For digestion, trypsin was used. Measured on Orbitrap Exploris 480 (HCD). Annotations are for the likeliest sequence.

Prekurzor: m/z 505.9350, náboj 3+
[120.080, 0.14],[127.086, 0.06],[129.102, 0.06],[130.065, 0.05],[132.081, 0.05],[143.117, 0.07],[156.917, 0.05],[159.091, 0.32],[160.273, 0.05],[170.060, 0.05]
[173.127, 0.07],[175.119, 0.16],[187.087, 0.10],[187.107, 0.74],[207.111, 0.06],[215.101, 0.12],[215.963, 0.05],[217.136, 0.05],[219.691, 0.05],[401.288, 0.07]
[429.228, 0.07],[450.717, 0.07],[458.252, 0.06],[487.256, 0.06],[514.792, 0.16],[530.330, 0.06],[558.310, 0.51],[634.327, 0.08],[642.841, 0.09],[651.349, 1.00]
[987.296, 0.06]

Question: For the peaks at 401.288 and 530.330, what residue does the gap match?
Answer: The gap amounts to 129.042; the matching residue is glutamate (E) at residue mass 129.043.

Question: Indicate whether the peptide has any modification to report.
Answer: No modification to report.

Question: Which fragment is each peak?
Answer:
* 175.119 = y1+ +R
* 401.288 = y3+ +LL
* 530.330 = y4+ +E
* 458.252 = y7++ +NRD
* 514.792 = y8++ +L
* 558.310 = y9++ +S
* 651.349 = y10++ +W
* 215.101 = b2+ +DV
* 642.841 = y10-NH3++
* 187.107 = a2+
* 159.091 = imm. W

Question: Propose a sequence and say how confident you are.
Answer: DVWSLNRDELLR - 99%

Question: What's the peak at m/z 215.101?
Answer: m/z 215.101 is labelled b2+, which refers to the first 2 residues (DV), charge 1+.